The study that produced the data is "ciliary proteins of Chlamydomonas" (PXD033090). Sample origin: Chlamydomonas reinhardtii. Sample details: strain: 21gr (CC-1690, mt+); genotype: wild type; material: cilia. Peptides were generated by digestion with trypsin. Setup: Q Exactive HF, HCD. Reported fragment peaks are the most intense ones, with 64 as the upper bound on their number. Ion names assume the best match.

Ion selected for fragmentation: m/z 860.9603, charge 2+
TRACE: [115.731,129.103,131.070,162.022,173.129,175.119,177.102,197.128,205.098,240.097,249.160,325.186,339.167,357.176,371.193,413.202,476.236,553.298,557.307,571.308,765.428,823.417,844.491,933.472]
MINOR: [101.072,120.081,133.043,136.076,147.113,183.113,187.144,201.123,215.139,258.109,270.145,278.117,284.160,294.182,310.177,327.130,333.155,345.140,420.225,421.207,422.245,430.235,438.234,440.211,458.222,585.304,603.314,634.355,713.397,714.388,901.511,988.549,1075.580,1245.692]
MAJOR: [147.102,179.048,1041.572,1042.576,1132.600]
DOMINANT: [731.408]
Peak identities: immonium Q at 101.072; y1-H2O at 129.103; immonium Y at 136.076; y1 at 147.113; a2 at 173.129; b2-H2O at 183.113; internal-TL-CO at 187.144; internal-PV at 197.128; b2 at 201.123; internal-TL at 215.139; b3-H2O at 270.145; internal-PPV at 294.182; y2 at 310.177; internal-PVQ at 325.186; b4-H2O at 357.176; y3-H2O at 420.225; y3-NH3 at 421.207; y3 at 438.234; b5-H2O at 458.222; b5 at 476.236; b6-H2O at 571.308; internal-PPVQY at 585.304; y5 at 634.355; y6-NH3 at 714.388; y6 at 731.408; y7 at 844.491; y8 at 901.511; y9 at 988.549; y10 at 1075.580; y11 at 1132.600; y12 at 1245.692
Potential peptides:
1. LSSSTLGSSGLPPVQYK, very high
Precursor mass error: +1.0 ppm
Share of listed intensity explained: 49%
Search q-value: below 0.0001
Source protein: Uncharacterized protein (CHLRE_11g467582v5, A0A2K3D7C7)
Measured neutral mass: 1719.906 Da
Stretches of unproven order: L1-S2, S3-T5, P13-V14